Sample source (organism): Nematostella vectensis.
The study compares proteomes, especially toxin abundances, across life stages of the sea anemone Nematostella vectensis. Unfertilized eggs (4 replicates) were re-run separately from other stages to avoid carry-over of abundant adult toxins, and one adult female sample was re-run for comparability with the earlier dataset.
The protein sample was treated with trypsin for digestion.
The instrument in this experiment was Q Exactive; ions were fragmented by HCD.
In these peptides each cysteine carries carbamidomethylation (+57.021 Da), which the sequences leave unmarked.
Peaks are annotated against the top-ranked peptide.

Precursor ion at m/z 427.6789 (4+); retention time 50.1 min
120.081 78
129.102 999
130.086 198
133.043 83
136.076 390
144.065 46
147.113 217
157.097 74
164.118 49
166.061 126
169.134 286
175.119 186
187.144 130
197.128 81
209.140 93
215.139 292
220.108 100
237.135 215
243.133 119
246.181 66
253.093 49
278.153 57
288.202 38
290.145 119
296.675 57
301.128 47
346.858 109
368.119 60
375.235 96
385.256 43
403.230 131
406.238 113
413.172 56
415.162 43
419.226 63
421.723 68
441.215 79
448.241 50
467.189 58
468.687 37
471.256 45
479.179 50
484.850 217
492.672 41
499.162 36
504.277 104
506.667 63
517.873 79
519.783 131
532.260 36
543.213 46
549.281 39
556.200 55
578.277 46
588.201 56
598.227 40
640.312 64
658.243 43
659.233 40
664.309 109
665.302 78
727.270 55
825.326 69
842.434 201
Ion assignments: y1 (147.113) | y2 (278.153) | y3 (441.215) | y4 (578.277) | y5 (665.302) | y6²⁺ (413.172) | y8²⁺ (543.213) | y10²⁺ (658.243) | y11³⁺ (484.850) | y12³⁺ (517.873) | b2 (157.097) | y1-NH3 (130.086) | y7-H2O²⁺ (468.687) | a2 (129.102) | int HDD (368.119) | int VHDD (467.189) | int HDDM (499.162) | imm(C(cam)) (133.043) | imm(Y) (136.076)
Candidate: GVVHDDMECSHYMK [almost certain, 99%]
PTMs: only the fixed ones; Formula: C70H106N20O24S3; Calculated monoisotopic mass: 1706.6851 Da; Precursor mass error: +0.8 ppm; Bond coverage: 10 of 13; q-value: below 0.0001; From protein: Methionine aminopeptidase 2 (NEMVEDRAFT_v1g181577, A7RT23); Position in protein: 309-322; Species: Nematostella vectensis; Order not fixed by the main ion series: G1-V2, M7-E8